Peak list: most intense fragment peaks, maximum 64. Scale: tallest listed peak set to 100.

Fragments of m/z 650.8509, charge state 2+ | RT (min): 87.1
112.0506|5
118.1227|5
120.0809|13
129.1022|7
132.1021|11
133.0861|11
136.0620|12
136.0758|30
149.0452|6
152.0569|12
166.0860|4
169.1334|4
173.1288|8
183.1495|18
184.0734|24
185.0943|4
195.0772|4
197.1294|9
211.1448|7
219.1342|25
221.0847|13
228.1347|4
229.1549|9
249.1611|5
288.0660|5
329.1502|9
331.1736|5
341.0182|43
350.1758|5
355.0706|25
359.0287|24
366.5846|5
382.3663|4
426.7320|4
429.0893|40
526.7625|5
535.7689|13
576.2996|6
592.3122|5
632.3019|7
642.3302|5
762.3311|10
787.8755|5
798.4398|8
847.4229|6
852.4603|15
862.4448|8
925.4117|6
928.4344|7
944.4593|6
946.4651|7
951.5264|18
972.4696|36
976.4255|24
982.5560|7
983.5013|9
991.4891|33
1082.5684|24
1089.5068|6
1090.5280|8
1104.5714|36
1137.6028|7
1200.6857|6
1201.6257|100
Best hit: VPLEERGGIMSL, 99%
Mods: none
Molecular formula: C56H97N15O18S
Mass error: +1.2 ppm
Intensity explained: 34%
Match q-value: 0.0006
Source protein: Vacuolar protein-sorting-associated protein 36 (VPS36, Q86VN1)
Protein positions: 255-266
Protein's organism: Homo sapiens
Precursor neutral mass: 1299.687 Da
Labelled peaks: 132.1021 y(1), 169.1334 a(2), 197.1294 b(2), 219.1342 y(2), 228.1347 int. GGI, 350.1758 y(3), 576.2996 b(11)-H2O^2, 592.3122 y(11)-H2O^2, 862.4448 y(8), 951.5264 b(9), 991.4891 y(9), 1082.5684 b(10), 1104.5714 y(10), 1201.6257 y(11)

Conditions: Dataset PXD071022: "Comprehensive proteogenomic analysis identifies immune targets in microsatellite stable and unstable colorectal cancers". The sample analysed here came from Homo sapiens. Sample details: material: primary tumor tissue (rectum); clinical group: rectum adenocarcinoma; extract: HLA class I peptides (W6/32 immunoprecipitation). Take into account that no protease digestion was applied to these peptides. Instrument: Orbitrap Ascend.